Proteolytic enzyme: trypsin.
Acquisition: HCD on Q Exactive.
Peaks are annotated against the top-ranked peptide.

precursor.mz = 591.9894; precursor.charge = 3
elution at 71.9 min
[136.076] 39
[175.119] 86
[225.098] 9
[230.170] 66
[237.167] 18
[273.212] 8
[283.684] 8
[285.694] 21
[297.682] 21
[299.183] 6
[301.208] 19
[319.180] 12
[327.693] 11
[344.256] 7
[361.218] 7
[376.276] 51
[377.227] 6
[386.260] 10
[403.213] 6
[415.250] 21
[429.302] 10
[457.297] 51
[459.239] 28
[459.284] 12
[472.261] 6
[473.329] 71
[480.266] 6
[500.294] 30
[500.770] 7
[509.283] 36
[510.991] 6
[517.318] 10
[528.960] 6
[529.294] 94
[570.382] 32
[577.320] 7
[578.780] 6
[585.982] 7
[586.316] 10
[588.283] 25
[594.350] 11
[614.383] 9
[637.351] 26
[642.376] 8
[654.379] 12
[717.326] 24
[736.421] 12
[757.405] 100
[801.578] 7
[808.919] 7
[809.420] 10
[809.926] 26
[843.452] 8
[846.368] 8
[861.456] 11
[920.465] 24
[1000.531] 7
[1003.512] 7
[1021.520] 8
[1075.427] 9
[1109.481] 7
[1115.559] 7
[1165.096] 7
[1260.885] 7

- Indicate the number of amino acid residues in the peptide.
  13 residues in total.

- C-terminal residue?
  Arginine, R.

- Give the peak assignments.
  * 175.119 = y1 +R
* 517.318 = y4 +SVR
* 654.379 = y5 +H
* 327.693 = y5++
* 377.227 = y6++ +V
* 509.283 = y8++ +YT
* 301.208 = b1 +[TMT6plex]-A
* 415.250 = b2 +N
* 529.294 = b3 +N
* 642.376 = b4 +I
* 757.405 = b5 +D
* 920.465 = b6 +Y
* 1021.520 = b7 +T
* 500.294 = y4-NH3
* 637.351 = y5-NH3
* 319.180 = y5-NH3++
* 736.421 = y6-NH3
* 1000.531 = y8-NH3
* 500.770 = y8-NH3++
* 1115.559 = y9-NH3
* 1003.512 = b7-H2O
* 273.212 = a1
* 614.383 = a4
* 585.982 = prec-H2O+++
* 586.316 = prec-NH3+++
* 225.098 = HS internal
* 480.266 = HSVR internal
* 136.076 = imm Y
* 230.170 = whole tag

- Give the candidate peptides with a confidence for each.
  [TMT6plex]-ANNIDYTVHSVRR, very high, 99%

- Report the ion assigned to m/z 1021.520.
  m/z 1021.520 represents b7, namely the first 7 residues (ANNIDYT), charge 1+.

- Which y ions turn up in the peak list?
  y1, y4, y5, y6 and y8.